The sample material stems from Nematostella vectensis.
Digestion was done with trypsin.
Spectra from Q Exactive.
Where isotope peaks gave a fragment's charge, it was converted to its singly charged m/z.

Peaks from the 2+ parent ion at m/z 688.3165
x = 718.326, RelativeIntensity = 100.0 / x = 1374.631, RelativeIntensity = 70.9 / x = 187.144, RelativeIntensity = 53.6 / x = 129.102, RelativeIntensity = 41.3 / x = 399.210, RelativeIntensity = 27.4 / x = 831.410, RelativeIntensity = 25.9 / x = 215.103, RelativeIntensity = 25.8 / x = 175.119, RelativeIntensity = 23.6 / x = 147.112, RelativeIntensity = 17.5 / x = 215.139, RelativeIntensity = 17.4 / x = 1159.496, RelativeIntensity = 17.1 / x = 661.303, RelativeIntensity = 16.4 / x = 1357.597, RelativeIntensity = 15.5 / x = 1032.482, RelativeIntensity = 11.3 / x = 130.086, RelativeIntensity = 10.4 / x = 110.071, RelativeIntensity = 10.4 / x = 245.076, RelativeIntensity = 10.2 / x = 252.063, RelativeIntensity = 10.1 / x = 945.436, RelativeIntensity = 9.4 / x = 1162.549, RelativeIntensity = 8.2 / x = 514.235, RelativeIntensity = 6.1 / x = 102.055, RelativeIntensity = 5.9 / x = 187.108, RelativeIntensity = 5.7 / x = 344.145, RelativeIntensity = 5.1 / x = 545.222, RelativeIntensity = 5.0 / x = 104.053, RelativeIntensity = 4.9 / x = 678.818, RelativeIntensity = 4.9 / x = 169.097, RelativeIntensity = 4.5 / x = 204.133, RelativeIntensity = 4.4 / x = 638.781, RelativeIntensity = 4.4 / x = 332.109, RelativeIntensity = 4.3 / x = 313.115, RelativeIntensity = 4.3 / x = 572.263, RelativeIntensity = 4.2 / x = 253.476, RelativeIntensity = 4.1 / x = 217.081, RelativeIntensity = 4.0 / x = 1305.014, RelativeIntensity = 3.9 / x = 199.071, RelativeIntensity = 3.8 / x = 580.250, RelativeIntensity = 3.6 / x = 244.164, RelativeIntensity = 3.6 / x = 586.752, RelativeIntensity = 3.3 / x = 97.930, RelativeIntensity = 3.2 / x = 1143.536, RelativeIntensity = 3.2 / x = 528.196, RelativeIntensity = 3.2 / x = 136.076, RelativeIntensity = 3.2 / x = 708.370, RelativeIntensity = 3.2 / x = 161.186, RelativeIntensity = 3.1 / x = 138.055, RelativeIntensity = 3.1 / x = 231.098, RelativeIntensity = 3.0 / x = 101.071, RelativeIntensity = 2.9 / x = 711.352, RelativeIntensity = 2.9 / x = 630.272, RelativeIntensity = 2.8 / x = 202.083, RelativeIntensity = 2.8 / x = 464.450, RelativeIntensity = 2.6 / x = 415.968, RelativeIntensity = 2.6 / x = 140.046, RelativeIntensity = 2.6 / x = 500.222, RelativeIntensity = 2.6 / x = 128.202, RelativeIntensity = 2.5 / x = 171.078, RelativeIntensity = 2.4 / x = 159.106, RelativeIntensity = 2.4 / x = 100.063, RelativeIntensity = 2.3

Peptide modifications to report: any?
No modifications to list.

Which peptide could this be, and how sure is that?
VDESNLGFDSHR (99%)

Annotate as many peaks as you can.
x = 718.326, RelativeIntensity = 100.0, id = y(6) / x = 1374.631, RelativeIntensity = 70.9, id = n/a / x = 187.144, RelativeIntensity = 53.6, id = n/a / x = 129.102, RelativeIntensity = 41.3, id = n/a / x = 399.210, RelativeIntensity = 27.4, id = y(3) / x = 831.410, RelativeIntensity = 25.9, id = y(7) / x = 215.103, RelativeIntensity = 25.8, id = b(2) / x = 175.119, RelativeIntensity = 23.6, id = y(1) / x = 147.112, RelativeIntensity = 17.5, id = n/a / x = 215.139, RelativeIntensity = 17.4, id = n/a / x = 1159.496, RelativeIntensity = 17.1, id = n/a / x = 661.303, RelativeIntensity = 16.4, id = y(5) / x = 1357.597, RelativeIntensity = 15.5, id = n/a / x = 1032.482, RelativeIntensity = 11.3, id = y(9) / x = 130.086, RelativeIntensity = 10.4, id = n/a / x = 110.071, RelativeIntensity = 10.4, id = imm H / x = 245.076, RelativeIntensity = 10.2, id = DE internal / x = 252.063, RelativeIntensity = 10.1, id = n/a / x = 945.436, RelativeIntensity = 9.4, id = n/a / x = 1162.549, RelativeIntensity = 8.2, id = n/a / x = 514.235, RelativeIntensity = 6.1, id = y(4) / x = 102.055, RelativeIntensity = 5.9, id = imm E / x = 187.108, RelativeIntensity = 5.7, id = a(2) / x = 344.145, RelativeIntensity = 5.1, id = b(3) / x = 545.222, RelativeIntensity = 5.0, id = b(5) / x = 104.053, RelativeIntensity = 4.9, id = n/a / x = 678.818, RelativeIntensity = 4.9, id = n/a / x = 169.097, RelativeIntensity = 4.5, id = n/a / x = 204.133, RelativeIntensity = 4.4, id = n/a / x = 638.781, RelativeIntensity = 4.4, id = y(11)++ / x = 332.109, RelativeIntensity = 4.3, id = DES internal / x = 313.115, RelativeIntensity = 4.3, id = n/a / x = 572.263, RelativeIntensity = 4.2, id = y(10)-H2O++ / x = 253.476, RelativeIntensity = 4.1, id = n/a / x = 217.081, RelativeIntensity = 4.0, id = ES internal / x = 1305.014, RelativeIntensity = 3.9, id = n/a / x = 199.071, RelativeIntensity = 3.8, id = ES-H2O internal / x = 580.250, RelativeIntensity = 3.6, id = n/a / x = 244.164, RelativeIntensity = 3.6, id = n/a / x = 586.752, RelativeIntensity = 3.3, id = n/a / x = 97.930, RelativeIntensity = 3.2, id = n/a / x = 1143.536, RelativeIntensity = 3.2, id = n/a / x = 528.196, RelativeIntensity = 3.2, id = b(5)-NH3 / x = 136.076, RelativeIntensity = 3.2, id = n/a / x = 708.370, RelativeIntensity = 3.2, id = n/a / x = 161.186, RelativeIntensity = 3.1, id = n/a / x = 138.055, RelativeIntensity = 3.1, id = n/a / x = 231.098, RelativeIntensity = 3.0, id = n/a / x = 101.071, RelativeIntensity = 2.9, id = n/a / x = 711.352, RelativeIntensity = 2.9, id = n/a / x = 630.272, RelativeIntensity = 2.8, id = y(11)-NH3++ / x = 202.083, RelativeIntensity = 2.8, id = SN internal / x = 464.450, RelativeIntensity = 2.6, id = n/a / x = 415.968, RelativeIntensity = 2.6, id = n/a / x = 140.046, RelativeIntensity = 2.6, id = n/a / x = 500.222, RelativeIntensity = 2.6, id = n/a / x = 128.202, RelativeIntensity = 2.5, id = n/a / x = 171.078, RelativeIntensity = 2.4, id = n/a / x = 159.106, RelativeIntensity = 2.4, id = n/a / x = 100.063, RelativeIntensity = 2.3, id = n/a

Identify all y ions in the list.
y1, y3, y4, y5, y6, y7, y9 and y11.